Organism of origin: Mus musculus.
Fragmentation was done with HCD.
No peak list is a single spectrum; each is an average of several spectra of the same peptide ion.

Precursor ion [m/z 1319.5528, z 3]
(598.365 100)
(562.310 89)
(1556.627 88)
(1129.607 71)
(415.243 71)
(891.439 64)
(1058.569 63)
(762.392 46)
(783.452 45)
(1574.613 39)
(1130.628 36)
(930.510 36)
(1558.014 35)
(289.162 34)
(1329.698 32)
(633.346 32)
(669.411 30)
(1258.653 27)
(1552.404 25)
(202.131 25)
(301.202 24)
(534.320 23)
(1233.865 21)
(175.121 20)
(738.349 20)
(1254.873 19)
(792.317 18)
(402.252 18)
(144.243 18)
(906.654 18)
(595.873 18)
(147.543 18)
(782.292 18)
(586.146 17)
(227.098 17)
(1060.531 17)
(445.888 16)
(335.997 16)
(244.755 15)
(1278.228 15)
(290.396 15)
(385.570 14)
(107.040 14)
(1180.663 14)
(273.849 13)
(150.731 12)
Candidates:
- [iTRAQ4plex]-GVNFAEEPM[Oxidation]RS[Phospho]DS[Phospho]ENGEEEEAAEAGAFNAPVINR (0.99)
PTMs: an iTRAQ 4-plex tag on the N-terminus, oxidation on M9, phosphorylation on S11 and phosphorylation on S13
Chemical formula: C155[13C]3H244N45[15N]O67P2S
Monoisotopic mass: 3955.6367 Da
Source protein: cAMP-dependent protein kinase type II-beta regulatory subunit (Prkar2b, P31324)
Organism: Mus musculus
Marked peaks: {"y1": 175.121, "b1": 202.131, "y2": 289.162, "b2": 301.202, "y3": 402.252, "b3": 415.243, "a4": 534.320, "b4": 562.310, "y5": 598.365, "b5": 633.346, "y6": 669.411, "b12-H3PO4²⁺": 738.349, "b6": 762.392, "y7": 783.452, "b7": 891.439, "y8": 930.510, "y10": 1058.569, "y11": 1129.607, "y11 isotope": 1130.628, "y12": 1258.653, "y13": 1329.698, "b12-NH3": 1556.627}